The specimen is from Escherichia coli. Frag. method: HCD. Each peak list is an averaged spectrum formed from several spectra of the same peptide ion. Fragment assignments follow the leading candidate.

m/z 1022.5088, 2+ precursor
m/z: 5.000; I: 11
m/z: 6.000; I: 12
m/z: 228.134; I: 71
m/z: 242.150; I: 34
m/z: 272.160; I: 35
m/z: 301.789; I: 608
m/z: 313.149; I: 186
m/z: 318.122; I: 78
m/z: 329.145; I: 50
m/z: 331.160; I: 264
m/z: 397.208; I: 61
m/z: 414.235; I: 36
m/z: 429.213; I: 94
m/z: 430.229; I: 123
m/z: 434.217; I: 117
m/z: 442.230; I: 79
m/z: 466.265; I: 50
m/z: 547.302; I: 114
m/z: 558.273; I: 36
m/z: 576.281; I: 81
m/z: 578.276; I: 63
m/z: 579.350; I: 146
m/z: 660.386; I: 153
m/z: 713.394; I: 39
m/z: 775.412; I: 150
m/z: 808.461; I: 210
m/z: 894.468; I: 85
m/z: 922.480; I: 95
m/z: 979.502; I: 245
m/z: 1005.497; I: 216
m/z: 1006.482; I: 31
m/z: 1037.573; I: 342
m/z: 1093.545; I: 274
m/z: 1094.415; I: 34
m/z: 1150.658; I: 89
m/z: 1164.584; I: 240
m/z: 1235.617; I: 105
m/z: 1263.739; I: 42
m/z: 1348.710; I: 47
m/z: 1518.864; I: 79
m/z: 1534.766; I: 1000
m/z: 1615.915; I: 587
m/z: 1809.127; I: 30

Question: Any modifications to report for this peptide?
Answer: Yes (cyclised carbamidomethylation on C1 and carbamidomethylation on C16).

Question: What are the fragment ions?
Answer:
mz,ion
434.217,y3
547.302,y4
660.386,y5
775.412,y6
922.480,y7
979.502,y8
1093.545,y9
1164.584,y10
1235.617,y11
1348.710,y12
1534.766,y14

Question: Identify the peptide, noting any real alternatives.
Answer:
* C[Pyro-carbamidomethyl]PLRADIAANGFDILC[Carbamidomethyl]VR	0.99

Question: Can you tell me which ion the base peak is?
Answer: You are looking at y14 at m/z 1534.766, which corresponds to the last 14 residues (ADIAANGFDILCVR), charge 1+.

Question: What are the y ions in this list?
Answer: y3, y4, y5, y6, y7, y8, y9, y10, y11, y12 and y14.

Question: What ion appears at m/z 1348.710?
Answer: The ion observed at m/z 1348.710 is y12. It represents the last 12 residues (IAANGFDILCVR), charge 1+.

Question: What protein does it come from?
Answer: 3-isopropylmalate dehydrogenase (leuB, P30125), residues 121 to 138.